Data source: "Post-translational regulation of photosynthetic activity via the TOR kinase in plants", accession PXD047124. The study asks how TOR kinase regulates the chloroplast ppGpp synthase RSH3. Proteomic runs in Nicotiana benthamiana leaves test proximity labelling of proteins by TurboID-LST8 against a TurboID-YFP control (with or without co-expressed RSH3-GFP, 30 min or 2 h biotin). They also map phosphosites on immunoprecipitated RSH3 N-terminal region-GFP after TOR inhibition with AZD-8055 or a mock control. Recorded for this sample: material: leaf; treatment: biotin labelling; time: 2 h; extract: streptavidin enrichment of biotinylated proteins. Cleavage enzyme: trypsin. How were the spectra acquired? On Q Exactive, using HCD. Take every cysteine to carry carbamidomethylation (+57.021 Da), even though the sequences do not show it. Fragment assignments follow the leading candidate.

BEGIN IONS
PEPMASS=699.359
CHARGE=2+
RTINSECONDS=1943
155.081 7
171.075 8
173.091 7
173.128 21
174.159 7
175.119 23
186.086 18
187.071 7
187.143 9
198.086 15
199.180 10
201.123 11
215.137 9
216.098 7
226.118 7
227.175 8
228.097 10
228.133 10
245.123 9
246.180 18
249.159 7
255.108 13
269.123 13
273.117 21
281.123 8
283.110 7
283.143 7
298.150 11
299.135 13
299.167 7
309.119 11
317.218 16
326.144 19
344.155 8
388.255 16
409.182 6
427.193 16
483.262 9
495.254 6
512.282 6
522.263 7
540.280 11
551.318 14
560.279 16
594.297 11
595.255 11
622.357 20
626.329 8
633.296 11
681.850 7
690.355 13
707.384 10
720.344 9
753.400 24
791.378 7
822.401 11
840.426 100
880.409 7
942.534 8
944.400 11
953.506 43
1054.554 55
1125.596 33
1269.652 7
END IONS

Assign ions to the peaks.
246.180,y2
317.218,y3
388.255,y4
551.318,y5
622.357,y6
753.400,y7
840.426,y8
953.506,y9
1054.554,y10
1125.596,y11
1269.652,y13
186.086,b3
273.117,b4
344.155,b5
626.329,y13-H2O²⁺
255.108,b4-H2O
326.144,b5-H2O
427.193,b6-H2O
540.280,b7-H2O
245.123,a4
690.355,parent-H2O²⁺
155.081,internal AT-H2O
173.091,internal AT
173.128,internal LS-CO
187.143,internal TL-CO
198.086,internal AGS-H2O
201.123,internal LS
215.137,internal TL
216.098,internal AGS

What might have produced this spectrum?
{"GAGSATLSMAYAAVK": "secure"}

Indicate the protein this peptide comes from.
Malate dehydrogenase (LOC104238088, A0A1U7XF23, Nicotiana sylvestris), residues 265 to 279 (not unique: other genes encoding it, 4).

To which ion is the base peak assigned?
For m/z 840.426, the assignment is y8: the last 8 residues (SMAYAAVK), charge 1+.

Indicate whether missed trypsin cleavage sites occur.
Missed sites: 0.